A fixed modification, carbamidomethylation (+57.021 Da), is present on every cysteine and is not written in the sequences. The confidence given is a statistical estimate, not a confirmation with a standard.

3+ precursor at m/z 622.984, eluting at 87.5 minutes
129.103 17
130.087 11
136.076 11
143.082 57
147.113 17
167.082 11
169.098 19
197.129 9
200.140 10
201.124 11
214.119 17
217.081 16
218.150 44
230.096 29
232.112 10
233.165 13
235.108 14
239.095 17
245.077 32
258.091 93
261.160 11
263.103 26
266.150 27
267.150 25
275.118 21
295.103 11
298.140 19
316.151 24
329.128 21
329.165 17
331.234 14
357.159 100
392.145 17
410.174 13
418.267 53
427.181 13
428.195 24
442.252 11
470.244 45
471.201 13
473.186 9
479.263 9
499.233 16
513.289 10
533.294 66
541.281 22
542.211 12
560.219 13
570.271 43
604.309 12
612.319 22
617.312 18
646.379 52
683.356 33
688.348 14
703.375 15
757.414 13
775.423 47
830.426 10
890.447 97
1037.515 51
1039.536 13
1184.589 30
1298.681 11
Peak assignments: y1 +K at 147.113; y2 +A at 218.150; y3 +I at 331.234; y4 +S at 418.267; y5 +D at 533.294; y5++ at 267.150; y6 +L at 646.379; y7 +E at 775.423; y8 +D at 890.447; y9 +F at 1037.515; y10 +F at 1184.589; b2 +AA at 143.082; b3 +A at 214.119; b5 +PC at 471.201; b6 +V at 570.271; b7 +L at 683.356; b8 +F at 830.426; y1-H2O at 129.103; y1-NH3 at 130.087; y2-H2O at 200.140; y2-NH3 at 201.124; y7-H2O at 757.414; precursor-NH3+++ at 617.312; int. AP at 169.098; int. DE-CO at 217.081; int. PC-CO at 230.096; int. LF-CO at 233.165; int. FD-CO at 235.108; int. DE at 245.077; int. PC at 258.091; int. LF at 261.160; int. FD at 263.103; int. LDS-H2O at 298.140; int. LDS at 316.151; int. APC at 329.128; int. PCV at 357.159; int. FDE at 392.145; int. FFD at 410.174; int. APCV at 428.195; int. PCVL at 470.244; int. DELD at 473.186
Call: AAAPCVLFFDELDSIAK [firm]
PTMs: only the fixed ones
Molecular formula: C85H131N19O26S
Calculated monoisotopic mass: 1865.9233 Da
Bond coverage: 14 of 16
Observed mass: 1865.930 Da

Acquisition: The digesting enzyme was trypsin. Ion dissociation was performed by HCD.